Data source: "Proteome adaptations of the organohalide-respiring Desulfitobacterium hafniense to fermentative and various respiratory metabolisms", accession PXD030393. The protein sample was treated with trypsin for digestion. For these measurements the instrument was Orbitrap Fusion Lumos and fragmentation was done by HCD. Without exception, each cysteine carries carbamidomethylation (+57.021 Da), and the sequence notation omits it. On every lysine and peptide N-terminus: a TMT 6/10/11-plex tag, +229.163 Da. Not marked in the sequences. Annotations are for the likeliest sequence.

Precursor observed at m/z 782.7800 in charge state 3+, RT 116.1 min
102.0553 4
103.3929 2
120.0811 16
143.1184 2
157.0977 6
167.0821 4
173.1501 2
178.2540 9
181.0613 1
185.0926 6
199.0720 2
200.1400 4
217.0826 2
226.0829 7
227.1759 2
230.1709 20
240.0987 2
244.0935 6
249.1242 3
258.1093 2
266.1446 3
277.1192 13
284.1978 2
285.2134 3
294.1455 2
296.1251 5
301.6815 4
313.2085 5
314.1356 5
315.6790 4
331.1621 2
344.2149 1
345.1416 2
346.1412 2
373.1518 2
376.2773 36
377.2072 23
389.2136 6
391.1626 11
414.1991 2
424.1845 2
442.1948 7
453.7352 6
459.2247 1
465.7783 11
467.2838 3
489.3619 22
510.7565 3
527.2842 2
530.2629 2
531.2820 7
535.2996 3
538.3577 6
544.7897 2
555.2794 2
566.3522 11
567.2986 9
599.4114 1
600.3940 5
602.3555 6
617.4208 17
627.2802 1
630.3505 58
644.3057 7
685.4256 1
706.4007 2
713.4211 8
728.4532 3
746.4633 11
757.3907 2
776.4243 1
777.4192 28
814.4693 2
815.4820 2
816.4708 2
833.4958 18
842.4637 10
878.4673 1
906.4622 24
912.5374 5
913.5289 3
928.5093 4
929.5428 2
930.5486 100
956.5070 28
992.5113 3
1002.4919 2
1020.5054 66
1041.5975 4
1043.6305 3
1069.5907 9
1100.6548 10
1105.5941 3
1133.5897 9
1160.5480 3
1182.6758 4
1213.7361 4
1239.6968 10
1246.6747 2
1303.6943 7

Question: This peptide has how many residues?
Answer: Its length is 17 residues.

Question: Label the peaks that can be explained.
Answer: 102.0553 imm. E, 120.0811 imm. F, 157.0977 internal-GV, 167.0821 internal-PS-18, 185.0926 internal-PS, 199.0720 internal-SE-18, 217.0826 internal-SE, 226.0829 internal-EN-18, 227.1759 internal-IL, 230.1709 intact tag, 240.0987 internal-EQ-18, 244.0935 internal-EN, 249.1242 internal-FE-28, 258.1093 internal-EQ, 277.1192 internal-FE, 284.1978 internal-ILG, 296.1251 internal-PSE-18, 314.1356 internal-PSE, 345.1416 internal-SEQ, 373.1518 internal-FEN-18, 376.2773 y1, 377.2072 b1, 391.1626 internal-FEN, 442.1948 internal-PSEQ, 465.7783 y6^2+, 467.2838 b3-64, 489.3619 y2, 530.2629 internal-PGVFE, 531.2820 b3, 555.2794 internal-PSEQL, 566.3522 b4-64, 599.4114 y3-18, 600.3940 y3-17, 602.3555 a4, 617.4208 y3, 630.3505 b4, 644.3057 internal-PGVFEN, 713.4211 b5-64, 728.4532 y4-18, 746.4633 y4, 777.4192 b5, 815.4820 y5-18, 816.4708 y5-17, 833.4958 y5, 842.4637 b6-64, 878.4673 a6, 906.4622 b6, 912.5374 y6-18, 913.5289 y6-17, 930.5486 y6, 956.5070 b7-64, 992.5113 a7, 1002.4919 b7-18, 1020.5054 b7, 1043.6305 y7, 1069.5907 b8-64, 1100.6548 y8, 1105.5941 a8, 1133.5897 b8, 1182.6758 b9-64, 1213.7361 y9, 1239.6968 b10-64, 1246.6747 b9, 1303.6943 b10

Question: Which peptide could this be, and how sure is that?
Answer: M(ox)PGVFENILGIPSEQLK [99%]

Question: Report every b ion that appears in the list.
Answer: b1, b3, b4, b5, b6, b7, b8, b9 and b10.

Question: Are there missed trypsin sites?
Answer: Missed sites: 0.

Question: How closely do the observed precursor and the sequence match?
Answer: Taking 782.7763 as the calculated m/z, the error equals +4.7 ppm.